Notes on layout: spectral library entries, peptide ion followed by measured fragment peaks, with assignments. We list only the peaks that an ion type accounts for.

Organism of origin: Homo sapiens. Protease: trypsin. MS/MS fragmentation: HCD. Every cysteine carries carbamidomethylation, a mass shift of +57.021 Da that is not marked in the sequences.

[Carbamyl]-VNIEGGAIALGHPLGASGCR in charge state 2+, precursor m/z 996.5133
110.072(14) immonium H
115.087(8) a1
143.082(18) b1
175.119(18) y1
200.139(7) NI-CO internal
228.135(8) NI internal
257.125(53) b2
342.214(21) a3
357.177(9) NIE internal
370.209(43) b3
479.203(11) y4
499.252(20) b4
556.274(8) b5
607.262(19) y6
613.294(40) b6
684.330(38) b7
747.388(17) y16^2
797.411(17) b8
811.914(8) y17^2
812.414(10) y17^2+i
817.398(100) y8
868.454(15) b9
925.470(15) y19^2
954.458(26) y9
987.499(7) prec-H2O^2
987.995(17) prec-NH3^2
1011.479(52) y10
1124.564(28) y11
1175.616(10) b12
1195.603(43) y12
1308.686(18) y13
1493.762(19) y16
1622.811(13) y17
P(correct): 99%

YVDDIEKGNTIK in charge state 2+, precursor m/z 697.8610
129.102(9) y1-H2O
130.086(10) y1-NH3
136.075(52) immonium Y
147.113(14) y1
235.144(100) a2
260.197(4) y2
263.138(33) b2
330.128(3) VDD internal
344.143(3) DDI internal
378.167(9) b3
473.184(3) DDIE internal
493.189(17) b4
509.283(5) y9^2
514.300(5) y5-H2O
532.306(24) y5
566.794(30) y10^2
616.332(12) y11^2
616.833(12) y11^2+i
660.401(16) y6
688.849(9) prec-H2O^2
789.443(35) y7
902.535(14) y8
1017.561(17) y9
1115.572(13) y10-NH3
1132.583(65) y10
1135.524(5) b10
1231.638(3) y11
P(correct): 99%

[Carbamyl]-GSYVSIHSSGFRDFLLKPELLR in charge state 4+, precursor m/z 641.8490
101.035(11) b1
110.072(26) immonium H
120.081(11) immonium F
136.076(100) immonium Y
173.129(16) SI-CO internal
175.119(14) y1
188.067(10) b2
201.124(7) SI internal
223.108(13) SY-CO internal
225.098(6) HS internal
227.103(6) PE internal
242.187(6) LK internal
251.103(5) SY internal
314.195(35) y5^2
320.171(6) SIH-H2O internal
323.135(14) a3
333.120(25) b3-H2O
338.182(8) SIH internal
351.130(28) b3
378.243(6) y6^2
401.288(13) y3
450.199(7) b4
519.220(6) b5-H2O
530.332(12) y4
564.862(7) y9^2
627.383(92) y5
639.024(52) y16^3
676.720(10) y17^3
705.729(54) y18^3
738.752(38) y19^3
755.484(9) y6
793.106(10) y20^3
802.473(5) y13^2
845.986(14) y14^2
848.908(7) b15^2
868.564(6) y7
889.503(45) y15^2
958.031(20) y16^2
1058.091(8) y18^2
P(correct): 99%